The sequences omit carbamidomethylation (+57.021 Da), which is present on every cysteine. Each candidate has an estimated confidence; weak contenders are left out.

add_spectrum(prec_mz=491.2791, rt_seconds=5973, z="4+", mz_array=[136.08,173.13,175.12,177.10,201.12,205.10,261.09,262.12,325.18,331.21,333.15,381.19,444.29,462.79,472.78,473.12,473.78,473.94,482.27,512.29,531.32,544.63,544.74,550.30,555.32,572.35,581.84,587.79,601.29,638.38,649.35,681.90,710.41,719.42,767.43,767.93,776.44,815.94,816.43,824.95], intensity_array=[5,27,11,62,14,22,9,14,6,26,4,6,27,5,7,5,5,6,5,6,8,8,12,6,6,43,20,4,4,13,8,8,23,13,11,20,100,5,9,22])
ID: LSLNN[+0.9840]GSITHLVIRPNGR (80%) / LSLN[+0.9840]NGSITHLVIRPNGR (20%)
Same sequence; the site is what is uncertain.
Source protein: Serine/threonine-protein phosphatase PGAM5, mitochondrial (PGAM5, Q96HS1) | Position in protein: 252-269
Interpreted peaks, taking the likeliest candidate: 173.13 [a2] | 710.41 [y13++] | 824.95 [y15++] | 581.84 [y10++] | 767.93 [y14++] | 201.12 [b2] | 638.38 [y11++] | 175.12 [y1] | 816.43 [y15-NH3++] | 531.32 [y9++] | 681.90 [y12++] | 512.29 [y14+++] | 550.30 [y15+++] | 473.94 [y13+++] | 815.94 [y15-H2O++] | 462.79 [y8++]

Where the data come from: The specimen is from Homo sapiens. Sample conditions: strain: HEK293T; material: cells. The peptides come from proteins digested with trypsin. The data were collected using HCD fragmentation.